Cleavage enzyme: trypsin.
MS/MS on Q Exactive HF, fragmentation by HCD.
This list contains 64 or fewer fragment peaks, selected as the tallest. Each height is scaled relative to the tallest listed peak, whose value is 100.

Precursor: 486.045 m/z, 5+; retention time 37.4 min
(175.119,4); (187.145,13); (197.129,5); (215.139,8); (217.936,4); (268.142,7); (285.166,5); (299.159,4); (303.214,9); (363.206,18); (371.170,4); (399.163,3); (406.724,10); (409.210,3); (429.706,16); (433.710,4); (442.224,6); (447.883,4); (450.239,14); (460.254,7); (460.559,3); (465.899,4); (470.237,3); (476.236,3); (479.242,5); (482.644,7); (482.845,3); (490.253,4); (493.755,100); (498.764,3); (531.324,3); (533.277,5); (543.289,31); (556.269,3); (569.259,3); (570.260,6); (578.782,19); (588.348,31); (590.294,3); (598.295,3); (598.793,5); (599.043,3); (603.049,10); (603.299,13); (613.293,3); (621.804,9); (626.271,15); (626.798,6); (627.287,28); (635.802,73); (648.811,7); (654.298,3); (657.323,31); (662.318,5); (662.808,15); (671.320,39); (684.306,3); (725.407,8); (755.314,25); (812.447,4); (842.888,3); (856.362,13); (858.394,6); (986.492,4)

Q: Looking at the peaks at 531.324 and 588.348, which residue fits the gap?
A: A gap of 57.024 fits glycine (G), residue mass 57.021.

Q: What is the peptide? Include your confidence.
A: QRPSEERIC[Carbamidomethyl]NAVSSSHGLDRK
Confidence: 99%

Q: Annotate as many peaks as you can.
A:
303.214: y2
531.324: y4
588.348: y5
725.407: y6
363.206: y6^2+
406.724: y7^2+
450.239: y8^2+
493.755: y9^2+
543.289: y10^2+
285.166: b2
598.295: b5
442.224: b7^2+
498.764: b8^2+
578.782: b9^2+
635.802: b10^2+
671.320: b11^2+
447.883: b11^3+
268.142: b2-NH3
433.710: b7-NH3^2+
490.253: b8-NH3^2+
626.798: b10-H2O^2+
627.287: b10-NH3^2+
662.318: b11-H2O^2+
662.808: b11-NH3^2+
842.888: b15-NH3^2+
482.644: prec-NH3^5+
399.163: SSSH internal
470.237: RPSE internal
482.845: prec-NH3^5+ isotope

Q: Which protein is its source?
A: Histone acetyltransferase KAT6A (KAT6A, Q92794), residues 25 to 45.